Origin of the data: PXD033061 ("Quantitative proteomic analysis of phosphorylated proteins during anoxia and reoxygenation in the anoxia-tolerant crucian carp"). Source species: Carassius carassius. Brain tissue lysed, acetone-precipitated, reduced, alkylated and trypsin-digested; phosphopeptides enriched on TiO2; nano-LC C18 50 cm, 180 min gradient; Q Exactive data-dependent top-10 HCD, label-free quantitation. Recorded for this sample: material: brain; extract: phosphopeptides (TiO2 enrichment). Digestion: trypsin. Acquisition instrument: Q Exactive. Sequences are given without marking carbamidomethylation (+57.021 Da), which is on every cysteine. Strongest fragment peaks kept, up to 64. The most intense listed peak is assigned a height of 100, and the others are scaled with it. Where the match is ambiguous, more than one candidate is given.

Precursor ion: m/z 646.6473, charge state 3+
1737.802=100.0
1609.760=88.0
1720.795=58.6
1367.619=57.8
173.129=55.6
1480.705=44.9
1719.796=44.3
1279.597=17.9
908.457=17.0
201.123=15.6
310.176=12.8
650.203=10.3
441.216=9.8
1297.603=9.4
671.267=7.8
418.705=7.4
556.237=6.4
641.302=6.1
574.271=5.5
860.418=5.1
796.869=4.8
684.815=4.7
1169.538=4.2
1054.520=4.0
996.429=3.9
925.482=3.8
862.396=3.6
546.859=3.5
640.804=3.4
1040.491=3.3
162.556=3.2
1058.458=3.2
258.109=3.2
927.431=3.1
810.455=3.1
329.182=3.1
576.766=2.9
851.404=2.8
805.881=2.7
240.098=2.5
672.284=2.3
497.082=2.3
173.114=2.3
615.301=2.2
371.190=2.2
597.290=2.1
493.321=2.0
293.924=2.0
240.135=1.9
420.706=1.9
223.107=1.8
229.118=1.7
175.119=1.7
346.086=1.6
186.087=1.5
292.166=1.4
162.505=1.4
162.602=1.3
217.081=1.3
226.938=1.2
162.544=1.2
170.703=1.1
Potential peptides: {"SLQELSQRPLDDDMYK": "secure, 99%"}
Mods: none
Chemical formula: C82H132N22O30S
Matched intensity: 80%
Cleavages seen: 11 of 15
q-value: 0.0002
Measured neutral mass: 1936.920 Da
Residues the ladder does not order: S1-L2, P9-D11, Y15-K16
Fragment ions: 310.176 -> y2 +YK | 441.216 -> y3 +M | 556.237 -> y4 +D | 671.267 -> y5 +D | 996.429 -> y8 +PLD | 576.766 -> y9(2+) +R | 640.804 -> y10(2+) +Q | 1367.619 -> y11 +S | 1480.705 -> y12 +L | 1609.760 -> y13 +E | 1737.802 -> y14 +Q | 201.123 -> b2 +SL | 329.182 -> b3 +Q | 292.166 -> y2-18 | 796.869 -> y13-17(2+) | 1719.796 -> y14-18 | 1720.795 -> y14-17 | 860.418 -> y14-18(2+) | 641.302 -> b6-17 | 925.482 -> b8-17 | 805.881 -> b14-18(2+) | 173.129 -> a2 | 229.118 -> int LD | 240.098 -> int QE-18 | 258.109 -> int QE | 346.086 -> int DDD | 371.190 -> int LQE